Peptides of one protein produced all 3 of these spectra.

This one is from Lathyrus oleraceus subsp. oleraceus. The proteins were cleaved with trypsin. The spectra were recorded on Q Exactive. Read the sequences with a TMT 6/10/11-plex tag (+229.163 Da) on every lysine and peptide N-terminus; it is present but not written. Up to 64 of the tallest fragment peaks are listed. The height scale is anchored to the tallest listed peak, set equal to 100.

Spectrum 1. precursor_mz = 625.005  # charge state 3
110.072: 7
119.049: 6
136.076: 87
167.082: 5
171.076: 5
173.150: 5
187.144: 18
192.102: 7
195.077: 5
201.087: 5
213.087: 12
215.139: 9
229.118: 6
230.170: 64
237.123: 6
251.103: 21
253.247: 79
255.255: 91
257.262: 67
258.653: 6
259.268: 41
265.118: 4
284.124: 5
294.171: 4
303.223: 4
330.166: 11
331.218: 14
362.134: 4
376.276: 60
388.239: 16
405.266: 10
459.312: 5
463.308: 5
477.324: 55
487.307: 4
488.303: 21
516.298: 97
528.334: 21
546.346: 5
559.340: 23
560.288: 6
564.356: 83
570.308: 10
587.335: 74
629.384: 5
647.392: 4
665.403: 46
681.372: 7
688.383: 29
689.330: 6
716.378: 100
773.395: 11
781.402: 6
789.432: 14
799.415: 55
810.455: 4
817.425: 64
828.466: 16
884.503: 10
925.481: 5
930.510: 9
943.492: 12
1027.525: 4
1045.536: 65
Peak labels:
mz,ion
376.28,y1
477.32,y2
564.36,y3
665.40,y4
828.47,y5
943.49,y6
331.22,b1
388.24,b2
516.30,b3
587.34,b4
716.38,b5
817.43,b6
930.51,b7
1045.54,b8
459.31,y2-18
546.35,y3-18
647.39,y4-18
810.46,y5-18
925.48,y6-18
570.31,b4-17
799.42,b6-18
1027.53,b8-18
303.22,a1
488.30,a3
559.34,a4
688.38,a5
789.43,a6
187.14,int. TL-28
201.09,int. AE
215.14,int. TL
229.12,int. LD
237.12,int. YT-28
265.12,int. YT
330.17,int. TLD
136.08,imm Y
230.17,whole tag
Sequence: TGQAETLDYTSTK [99%]

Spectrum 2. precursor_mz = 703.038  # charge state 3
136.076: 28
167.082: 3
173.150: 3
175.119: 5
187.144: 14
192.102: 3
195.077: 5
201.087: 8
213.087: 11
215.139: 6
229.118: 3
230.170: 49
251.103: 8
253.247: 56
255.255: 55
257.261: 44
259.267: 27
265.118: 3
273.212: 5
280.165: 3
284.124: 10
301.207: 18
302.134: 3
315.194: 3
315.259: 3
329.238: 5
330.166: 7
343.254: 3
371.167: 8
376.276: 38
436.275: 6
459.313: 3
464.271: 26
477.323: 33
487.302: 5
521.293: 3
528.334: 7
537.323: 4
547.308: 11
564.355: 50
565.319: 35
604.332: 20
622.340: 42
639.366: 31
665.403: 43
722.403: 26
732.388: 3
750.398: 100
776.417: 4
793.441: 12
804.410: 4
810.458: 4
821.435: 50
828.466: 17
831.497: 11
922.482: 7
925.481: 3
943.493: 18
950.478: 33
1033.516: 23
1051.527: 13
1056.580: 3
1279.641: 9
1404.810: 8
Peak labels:
mz,ion
376.28,y1
477.32,y2
564.36,y3
665.40,y4
828.47,y5
943.49,y6
1056.58,y7
301.21,b1
464.27,b2
565.32,b3
622.34,b4
750.40,b5
821.44,b6
950.48,b7
1051.53,b8
1279.64,b10
459.31,y2-18
810.46,y5-18
925.48,y6-18
547.31,b3-18
604.33,b4-18
732.39,b5-18
804.41,b6-17
1033.52,b8-18
273.21,a1
436.28,a2
537.32,a3
722.40,a5
793.44,a6
922.48,a7
187.14,int. TL-28
201.09,int. AE
215.14,int. TL
229.12,int. LD
265.12,int. YT
284.12,int. AET-18
302.13,int. AET
330.17,int. TLD
136.08,imm Y
230.17,whole tag
Sequence: AYTGQAETLDYTSTK [99%]

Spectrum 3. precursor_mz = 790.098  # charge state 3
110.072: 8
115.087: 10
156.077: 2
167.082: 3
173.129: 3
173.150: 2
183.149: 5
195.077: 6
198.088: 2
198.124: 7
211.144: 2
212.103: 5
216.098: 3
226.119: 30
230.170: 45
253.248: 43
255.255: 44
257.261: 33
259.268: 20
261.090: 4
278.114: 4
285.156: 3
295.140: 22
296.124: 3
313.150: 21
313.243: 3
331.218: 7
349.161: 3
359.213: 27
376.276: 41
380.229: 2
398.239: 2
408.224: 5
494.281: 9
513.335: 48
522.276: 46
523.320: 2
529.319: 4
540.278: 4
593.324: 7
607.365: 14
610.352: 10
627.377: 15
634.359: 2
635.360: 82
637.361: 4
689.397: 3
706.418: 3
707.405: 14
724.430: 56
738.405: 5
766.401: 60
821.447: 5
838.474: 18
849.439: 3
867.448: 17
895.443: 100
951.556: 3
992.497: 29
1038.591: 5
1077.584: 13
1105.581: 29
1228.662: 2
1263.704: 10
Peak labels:
mz,ion
376.28,y1
513.34,y2
627.38,y3
724.43,y4
838.47,y5
951.56,y6
1038.59,y7
1263.70,y9
359.21,b1
522.28,b2
635.36,b3
766.40,b4
895.44,b5
992.50,b6
1105.58,b7
610.35,y3-17
706.42,y4-18
707.41,y4-17
821.45,y5-17
331.22,a1
494.28,a2
607.37,a3
738.41,a4
867.45,a5
1077.58,a7
183.15,int. PL-28
198.09,int. QS-18
198.12,int. PQ-28
211.14,int. PL
212.10,int. NP
216.10,int. QS
226.12,int. PQ
261.09,int. ME
295.14,int. PQS-18
313.15,int. PQS
349.16,int. PNH
540.28,int. PQSIN
110.07,imm H
230.17,whole tag
Sequence: EYLMEPLPQSINPNHK [99%]

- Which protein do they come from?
  NADPH-dependent aldehyde reductase 1 (KIW84_040221, A0A9D4X4R2, Pisum sativum).

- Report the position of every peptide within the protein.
  EYLMEPLPQSINPNHK (20-35), AYTGQAETLDYTSTK (187-201), TGQAETLDYTSTK (189-201).

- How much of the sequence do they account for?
  The peptides cover 31 of the 293 residues, i.e. 11%.